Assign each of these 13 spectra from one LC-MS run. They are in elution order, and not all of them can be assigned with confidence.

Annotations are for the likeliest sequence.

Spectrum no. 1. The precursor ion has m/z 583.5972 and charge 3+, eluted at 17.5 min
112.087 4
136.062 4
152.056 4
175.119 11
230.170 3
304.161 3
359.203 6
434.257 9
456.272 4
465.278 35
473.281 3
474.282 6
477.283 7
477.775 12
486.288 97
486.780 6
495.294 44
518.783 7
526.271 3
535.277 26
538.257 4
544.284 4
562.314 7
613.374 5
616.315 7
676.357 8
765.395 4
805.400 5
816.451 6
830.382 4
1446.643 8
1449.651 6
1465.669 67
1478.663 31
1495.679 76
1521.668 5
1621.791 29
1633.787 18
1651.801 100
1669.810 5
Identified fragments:
R-NH3 immonium: 112.087
y1: 175.119
b1: 434.257
b2: 562.314
y5-H3PO4: 616.315
b3: 676.357
b4: 805.400
Match: (tmtpro)-EQNETEERS(ph)SR
Conf.: 0.40
Lower-ranked matches: (tmtpro)-EQNETEERSS(ph)R, 0.35
Same sequence; the site is what is uncertain.

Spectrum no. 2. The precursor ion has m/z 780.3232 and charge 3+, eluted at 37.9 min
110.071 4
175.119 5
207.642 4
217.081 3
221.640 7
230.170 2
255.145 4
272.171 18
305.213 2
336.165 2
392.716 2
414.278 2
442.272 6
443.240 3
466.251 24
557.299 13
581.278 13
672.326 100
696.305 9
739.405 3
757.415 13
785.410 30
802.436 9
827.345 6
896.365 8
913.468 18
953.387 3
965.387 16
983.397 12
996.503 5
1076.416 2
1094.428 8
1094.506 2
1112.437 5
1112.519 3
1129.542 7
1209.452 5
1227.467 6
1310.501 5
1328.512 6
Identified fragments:
H immonium: 110.071
y1: 175.119
internal TD: 217.081
b1^2+: 221.640
y2-NH3: 255.145
y2: 272.171
whole tag: 305.213
a1: 414.278
b1: 442.272
y4: 466.251
b2: 557.299
y5: 581.278
b3: 672.326
y6: 696.305
a4: 757.415
b4: 785.410
y7: 827.345
y8-H3PO4: 896.365
b5: 913.468
y9-H3PO4: 983.397
b6-H2O: 996.503
y10-H3PO4: 1112.437
b7-NH3: 1112.519
b7: 1129.542
y11-H3PO4: 1227.467
y12-H3PO4: 1328.512
Match: (tmtpro)-HDDLQTDESS(ph)MDDGHPR
Conf.: 0.85
Lower-ranked matches: (tmtpro)-HDDLQTDES(ph)SMDDGHPR, 0.10
Same sequence; the site is what is uncertain.
Calculated monoisotopic mass: 2337.9494 Da
Backbone bonds with an ion: 12 of 16
Stretches of unproven order: T6-D7, E8-S10, G14-H15

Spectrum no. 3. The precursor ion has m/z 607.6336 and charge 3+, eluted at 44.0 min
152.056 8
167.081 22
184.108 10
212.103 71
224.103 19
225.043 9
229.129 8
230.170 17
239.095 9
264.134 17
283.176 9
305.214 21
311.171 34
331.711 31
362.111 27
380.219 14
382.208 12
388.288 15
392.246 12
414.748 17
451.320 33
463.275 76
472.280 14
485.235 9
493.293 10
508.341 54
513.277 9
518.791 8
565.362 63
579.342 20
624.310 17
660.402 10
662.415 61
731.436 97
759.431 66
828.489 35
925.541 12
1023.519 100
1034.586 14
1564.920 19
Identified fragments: no ion series assigned
Match: unassigned

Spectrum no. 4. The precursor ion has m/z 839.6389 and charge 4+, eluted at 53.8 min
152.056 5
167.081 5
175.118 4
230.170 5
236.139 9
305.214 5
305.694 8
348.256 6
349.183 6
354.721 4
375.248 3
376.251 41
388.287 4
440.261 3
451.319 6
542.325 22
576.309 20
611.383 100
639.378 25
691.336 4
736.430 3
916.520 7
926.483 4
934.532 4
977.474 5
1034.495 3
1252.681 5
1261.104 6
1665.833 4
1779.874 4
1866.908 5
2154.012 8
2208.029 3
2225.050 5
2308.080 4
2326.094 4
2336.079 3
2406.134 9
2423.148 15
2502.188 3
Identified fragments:
y1: 175.118
whole tag: 305.214
a1: 348.256
y3: 349.183
b1: 376.251
b3-H3PO4: 542.325
y6: 576.309
b4-H3PO4: 639.378
y7: 691.336
b5-H3PO4: 736.430
b7-H3PO4: 934.532
y16-H3PO4^2+: 977.474
y17-H3PO4^2+: 1034.495
y9: 1252.681
y22-H3PO4^2+: 1261.104
y13-H3PO4: 1665.833
y14-H3PO4: 1779.874
y15-H3PO4: 1866.908
Match: (tmtpro)-APS(ph)PPPTASNSSNS(ph)QSEK(tmtpro)EDGAVSSR
Conf.: 0.55
Lower-ranked matches: (tmtpro)-APS(ph)PPPTASNSSNSQS(ph)EK(tmtpro)EDGAVSSR, 0.35
Same sequence; the site is what is uncertain.

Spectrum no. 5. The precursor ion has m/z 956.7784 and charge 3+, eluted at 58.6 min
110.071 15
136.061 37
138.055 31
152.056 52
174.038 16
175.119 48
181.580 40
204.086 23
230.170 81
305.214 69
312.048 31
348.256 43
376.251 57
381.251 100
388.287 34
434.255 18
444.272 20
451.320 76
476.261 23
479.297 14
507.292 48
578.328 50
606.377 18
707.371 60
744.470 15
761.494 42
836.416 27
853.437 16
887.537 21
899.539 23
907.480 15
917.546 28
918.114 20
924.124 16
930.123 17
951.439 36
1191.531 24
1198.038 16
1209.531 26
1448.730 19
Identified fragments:
whole tag: 305.214
a1: 348.256
b1: 376.251
y4^2+: 381.251
y1: 451.320
a2: 479.297
b2: 507.292
b3: 578.328
b4: 707.371
y4-NH3: 744.470
y4: 761.494
b5: 836.416
y14-H3PO4^2+: 853.437
y6-H3PO4: 917.546
precursor-H3PO4^3+: 924.124
b6: 951.439
b9-H2O: 1191.531
b9: 1209.531
y11-H3PO4: 1448.730
Match: (tmtpro)-AMAEEDNGSIGEETDSS(ph)PGRK(tmtpro)
Conf.: 0.80
Lower-ranked matches: (tmtpro)-AMAEEDNGSIGEETDS(ph)SPGRK(tmtpro), 0.20
Same sequence; the site is what is uncertain.

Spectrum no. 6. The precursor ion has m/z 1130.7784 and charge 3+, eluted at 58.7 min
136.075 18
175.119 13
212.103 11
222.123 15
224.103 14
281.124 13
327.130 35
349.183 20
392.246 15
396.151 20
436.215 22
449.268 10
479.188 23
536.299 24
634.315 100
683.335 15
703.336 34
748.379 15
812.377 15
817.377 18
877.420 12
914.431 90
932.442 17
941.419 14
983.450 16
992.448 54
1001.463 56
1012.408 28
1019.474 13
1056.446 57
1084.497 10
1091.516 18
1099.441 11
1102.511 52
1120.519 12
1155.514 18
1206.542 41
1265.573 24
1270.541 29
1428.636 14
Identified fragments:
Y immonium: 136.075
y1: 175.119
internal PN: 212.103
internal PGGD: 327.130
y3: 349.183
b1: 392.246
y4: 436.215
b2: 449.268
b3: 536.299
y6: 634.315
b4: 683.335
y7-H3PO4: 703.336
b5-CH4SO: 748.379
b5: 812.377
y8-H3PO4: 817.377
b6-CH4SO: 877.420
y9-H3PO4: 914.431
b6: 941.419
b7-CH4SO: 992.448
y10-H3PO4: 1001.463
y9: 1012.408
b7: 1056.446
b8-CH4SO: 1091.516
y10: 1099.441
y11-H3PO4: 1102.511
b8: 1155.514
b9-CH4SO: 1206.542
y12-H3PO4: 1265.573
b9: 1270.541
y13-H3PO4: 1428.636
Match: (tmtpro)-SGSM(ox)EEDVDTS(ph)PGGDYYTSPNS(ph)PTSSSR
Conf.: 0.85
Lower-ranked matches: (tmtpro)-SGSM(ox)EEDVDT(ph)SPGGDYYTSPNS(ph)PTSSSR, 0.10
Same sequence; the site is what is uncertain.
Calculated monoisotopic mass: 3389.3128 Da
Backbone bonds with an ion: 15 of 27
Stretches of unproven order: T10-T18, P20-S22, P23-T24

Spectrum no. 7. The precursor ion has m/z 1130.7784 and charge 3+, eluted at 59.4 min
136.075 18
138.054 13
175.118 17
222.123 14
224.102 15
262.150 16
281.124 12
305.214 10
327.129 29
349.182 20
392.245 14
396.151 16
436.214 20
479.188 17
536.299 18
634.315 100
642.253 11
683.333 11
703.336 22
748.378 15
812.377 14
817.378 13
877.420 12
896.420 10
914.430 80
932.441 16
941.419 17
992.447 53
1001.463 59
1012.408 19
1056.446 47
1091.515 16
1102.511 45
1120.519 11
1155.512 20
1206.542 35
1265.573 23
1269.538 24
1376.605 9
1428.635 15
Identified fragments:
Y immonium: 136.075
y1: 175.118
y2: 262.150
whole tag: 305.214
internal PGGD: 327.129
y3: 349.182
b1: 392.245
y4: 436.214
b3: 536.299
y6: 634.315
b4: 683.333
y7-H3PO4: 703.336
b5-CH4SO: 748.378
b5: 812.377
y8-H3PO4: 817.378
b6-CH4SO: 877.420
y9-H3PO4: 914.430
b6: 941.419
b7-CH4SO: 992.447
y10-H3PO4: 1001.463
y9: 1012.408
b7: 1056.446
b8-CH4SO: 1091.515
y11-H3PO4: 1102.511
b8: 1155.512
b9-CH4SO: 1206.542
y12-H3PO4: 1265.573
y13-H3PO4: 1428.635
Match: (tmtpro)-SGSM(ox)EEDVDTS(ph)PGGDYYTSPNS(ph)PTSSSR
Conf.: 0.80
Lower-ranked matches: (tmtpro)-SGSM(ox)EEDVDT(ph)SPGGDYYTSPNS(ph)PTSSSR, 0.20
Same sequence; the site is what is uncertain.

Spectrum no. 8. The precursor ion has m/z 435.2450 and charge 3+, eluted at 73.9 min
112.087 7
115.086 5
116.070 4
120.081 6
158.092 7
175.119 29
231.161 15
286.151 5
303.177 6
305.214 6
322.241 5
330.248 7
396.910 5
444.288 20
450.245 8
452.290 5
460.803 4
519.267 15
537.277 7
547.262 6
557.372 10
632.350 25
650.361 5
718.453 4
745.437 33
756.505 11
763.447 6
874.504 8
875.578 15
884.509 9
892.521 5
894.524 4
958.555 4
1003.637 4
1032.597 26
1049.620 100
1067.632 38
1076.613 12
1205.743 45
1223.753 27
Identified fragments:
R-NH3 immonium: 112.087
F immonium: 120.081
y1-NH3: 158.092
y1: 175.119
b1^2+: 231.161
y2-NH3: 286.151
y2: 303.177
whole tag: 305.214
y3: 450.245
b5-H3PO4^2+: 452.290
y4-H3PO4: 519.267
b2-NH3: 557.372
y5-H3PO4: 632.350
y6-H3PO4: 745.437
b4-H3PO4: 756.505
Match: (tmtpro)-RLLS(ph)FQR
Conf.: 0.98
Calculated monoisotopic mass: 1302.7134 Da
Backbone bonds with an ion: 4 of 6
Stretches of unproven order: L2-S4

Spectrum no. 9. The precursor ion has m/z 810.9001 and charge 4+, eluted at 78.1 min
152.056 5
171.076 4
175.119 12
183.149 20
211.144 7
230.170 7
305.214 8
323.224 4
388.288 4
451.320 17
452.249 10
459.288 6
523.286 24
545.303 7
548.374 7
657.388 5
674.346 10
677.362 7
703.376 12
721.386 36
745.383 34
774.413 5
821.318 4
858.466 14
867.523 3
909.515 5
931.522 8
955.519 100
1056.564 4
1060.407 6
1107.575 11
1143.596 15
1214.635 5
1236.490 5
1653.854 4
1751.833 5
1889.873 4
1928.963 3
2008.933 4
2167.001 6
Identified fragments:
y1: 175.119
internal PI-CO: 183.149
internal PI: 211.144
whole tag: 305.214
b1: 452.249
b2-CH4SO: 459.288
b2: 523.286
y4: 545.303
b4-CH4SO: 657.388
y5: 674.346
b4-H2O: 703.376
b4: 721.386
y6: 745.383
y7: 858.466
b6-CH4SO: 867.523
b6: 931.522
y8: 955.519
y9: 1056.564
y10: 1143.596
y11: 1214.635
b13-H3PO4: 1653.854
b13: 1751.833
b16-H3PO4: 1928.963
b16-H2O: 2008.933
b18-H2O: 2167.001
Match: (tmtpro)-M(ox)APTPIPTRS(ph)PSDSSTASTPIAEQIER
Conf.: 0.70
Lower-ranked matches: (tmtpro)-M(ox)APTPIPTRSPS(ph)DSSTASTPIAEQIER, 0.10; (tmtpro)-M(ox)APTPIPT(ph)RSPSDSSTASTPIAEQIER, 0.10
Same sequence; the site is what is uncertain.

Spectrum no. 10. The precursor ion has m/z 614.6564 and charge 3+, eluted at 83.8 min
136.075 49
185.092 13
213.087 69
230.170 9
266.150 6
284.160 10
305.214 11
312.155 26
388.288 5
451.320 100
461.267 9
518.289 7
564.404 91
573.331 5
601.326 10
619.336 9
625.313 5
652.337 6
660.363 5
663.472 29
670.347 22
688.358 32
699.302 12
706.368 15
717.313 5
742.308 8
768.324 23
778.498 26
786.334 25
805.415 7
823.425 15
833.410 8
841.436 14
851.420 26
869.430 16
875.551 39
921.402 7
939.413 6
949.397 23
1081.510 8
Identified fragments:
Y immonium: 136.075
internal PD-CO: 185.092
internal PD: 213.087
whole tag: 305.214
internal PDV: 312.155
y1: 451.320
b2-H3PO4: 461.267
b3-H3PO4: 518.289
y2: 564.404
b4-H3PO4: 619.336
y3: 663.472
b4-H2O: 699.302
b5-H3PO4: 706.368
b4: 717.313
y4: 778.498
b5-H2O: 786.334
b6-H3PO4: 869.430
y5: 875.551
b6-H2O: 949.397
b8-H3PO4: 1081.510
Match: (tmtpro)-SS(ph)GTSYPDVLK(tmtpro)
Conf.: 0.60
Lower-ranked matches: (tmtpro)-S(ph)SGTSYPDVLK(tmtpro), 0.40
Same sequence; the site is what is uncertain.

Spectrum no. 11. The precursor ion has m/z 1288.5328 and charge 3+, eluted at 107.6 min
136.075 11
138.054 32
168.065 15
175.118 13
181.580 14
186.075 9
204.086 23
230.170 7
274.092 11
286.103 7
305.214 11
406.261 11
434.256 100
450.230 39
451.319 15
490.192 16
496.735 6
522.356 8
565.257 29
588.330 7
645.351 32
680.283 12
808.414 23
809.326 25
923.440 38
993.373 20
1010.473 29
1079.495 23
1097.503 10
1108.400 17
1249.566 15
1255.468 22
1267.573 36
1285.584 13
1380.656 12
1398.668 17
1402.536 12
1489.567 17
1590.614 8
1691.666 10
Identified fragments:
Y immonium: 136.075
y1: 175.118
whole tag: 305.214
a1: 406.261
b1: 434.256
y4: 450.230
internal PGGYD: 490.192
y5: 565.257
b3: 588.330
b4: 645.351
y6: 680.283
b5: 808.414
y7: 809.326
b6: 923.440
y9-H3PO4: 993.373
b7: 1010.473
b8-H2O: 1079.495
b8: 1097.503
y10-H3PO4: 1108.400
y11-H3PO4: 1255.468
b10-H2O: 1267.573
b10: 1285.584
b11-H2O: 1380.656
b11: 1398.668
y12-H3PO4: 1402.536
y13-H3PO4: 1489.567
y14-H3PO4: 1590.614
y15-H3PO4: 1691.666
Match: (tmtpro)-EPGGYDSSSTLMSSELETTSFFDS(ph)DEDDSTSR
Conf.: 0.99
Calculated monoisotopic mass: 3862.5737 Da
Backbone bonds with an ion: 14 of 31
Stretches of unproven order: P2-G3, S9-T10, M12-D25, S29-S31

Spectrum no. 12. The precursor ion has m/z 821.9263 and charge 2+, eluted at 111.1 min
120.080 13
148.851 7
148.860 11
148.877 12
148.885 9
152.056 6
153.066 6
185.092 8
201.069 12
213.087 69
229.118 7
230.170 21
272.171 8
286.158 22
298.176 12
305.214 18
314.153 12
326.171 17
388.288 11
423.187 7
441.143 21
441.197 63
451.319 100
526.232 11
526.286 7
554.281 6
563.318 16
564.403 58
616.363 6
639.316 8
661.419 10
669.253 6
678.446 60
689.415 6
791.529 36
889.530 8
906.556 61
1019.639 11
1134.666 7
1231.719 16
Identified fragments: no ion series assigned
Match: unidentified

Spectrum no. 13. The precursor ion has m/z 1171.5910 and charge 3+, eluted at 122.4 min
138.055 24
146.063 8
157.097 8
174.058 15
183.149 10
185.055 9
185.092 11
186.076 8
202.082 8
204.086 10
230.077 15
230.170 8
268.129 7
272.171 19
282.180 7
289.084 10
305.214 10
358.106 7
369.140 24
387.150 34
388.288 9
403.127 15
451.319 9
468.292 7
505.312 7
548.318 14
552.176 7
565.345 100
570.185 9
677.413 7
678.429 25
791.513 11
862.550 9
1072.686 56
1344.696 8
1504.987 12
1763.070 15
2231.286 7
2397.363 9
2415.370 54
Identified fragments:
a1: 146.063
internal PS-CO: 157.097
b1: 174.058
internal PS: 185.092
internal DN-CO: 202.082
internal DN: 230.077
y2: 272.171
internal PLA: 282.180
b2: 289.084
whole tag: 305.214
internal PSSD: 387.150
b3: 403.127
y4: 468.292
y5-NH3: 548.318
y5: 565.345
b5-NH3: 570.185
y6: 678.429
y7: 791.513
y8: 862.550
y10: 1072.686
y11: 1504.987
y13: 1763.070
Match: (ac)-MDNPSSDPLPSTLS(ph)GEEEK(tmtpro)PLALLPPVPR
Conf.: 0.40
Lower-ranked matches: (ac)-MDNPSSDPLPS(ph)TLSGEEEK(tmtpro)PLALLPPVPR, 0.25; (ac)-MDNPSSDPLPST(ph)LSGEEEK(tmtpro)PLALLPPVPR, 0.15; (ac)-MDNPSS(ph)DPLPSTLSGEEEK(tmtpro)PLALLPPVPR, 0.05
Same sequence; the site is what is uncertain.

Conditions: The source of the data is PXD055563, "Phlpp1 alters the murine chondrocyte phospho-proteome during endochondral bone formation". The material is from Mus musculus. Conditions of this sample: material: chondrocytes; extract: phosphopeptide enriched (Fe-NTA); fraction: 08. Digestion was done with trypsin. Mass spectrometer used: Orbitrap Fusion Lumos.